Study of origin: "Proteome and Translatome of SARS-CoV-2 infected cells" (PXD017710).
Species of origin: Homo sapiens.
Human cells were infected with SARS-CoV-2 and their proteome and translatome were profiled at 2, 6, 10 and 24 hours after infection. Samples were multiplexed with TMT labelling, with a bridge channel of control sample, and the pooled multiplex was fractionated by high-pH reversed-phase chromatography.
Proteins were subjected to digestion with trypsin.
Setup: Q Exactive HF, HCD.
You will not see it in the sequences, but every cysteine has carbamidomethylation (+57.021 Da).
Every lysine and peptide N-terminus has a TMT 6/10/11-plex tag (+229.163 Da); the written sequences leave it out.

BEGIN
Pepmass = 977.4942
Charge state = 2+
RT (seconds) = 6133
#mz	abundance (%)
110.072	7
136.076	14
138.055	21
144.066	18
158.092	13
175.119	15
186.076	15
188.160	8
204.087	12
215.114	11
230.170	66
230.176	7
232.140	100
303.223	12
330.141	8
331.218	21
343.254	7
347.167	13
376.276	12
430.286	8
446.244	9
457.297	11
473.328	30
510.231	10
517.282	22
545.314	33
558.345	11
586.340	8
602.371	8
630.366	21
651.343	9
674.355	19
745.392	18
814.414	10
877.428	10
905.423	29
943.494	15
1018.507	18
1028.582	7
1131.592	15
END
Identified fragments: 136.076 -> Imm-Y, 158.092 -> y1-NH3, 175.119 -> y1, 215.114 -> y2-NH3, 230.170 -> cleaved tag, 232.140 -> y2, 303.223 -> a1, 330.141 -> y3-NH3, 331.218 -> b1, 347.167 -> y3, 430.286 -> b2, 510.231 -> y4, 545.314 -> b3, 674.355 -> b4, 745.392 -> b5, 877.428 -> a6, 905.423 -> b6, 1018.507 -> b7, 1131.592 -> b8
Candidate peptides:
1) TVDEACLLLAEYN(+0.98)GR, almost certain, 99%
PTMs: deamidation on N13
Elemental formula: C81[13C]4H137N20[15N]O29S
Monoisotopic mass: 1952.9716 Da
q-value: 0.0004
From protein: Regulation of nuclear pre-mRNA domain-containing protein 1B (RPRD1B, Q9NQG5)
Protein positions: 229-243
Residues whose order the peaks leave open: L9-E11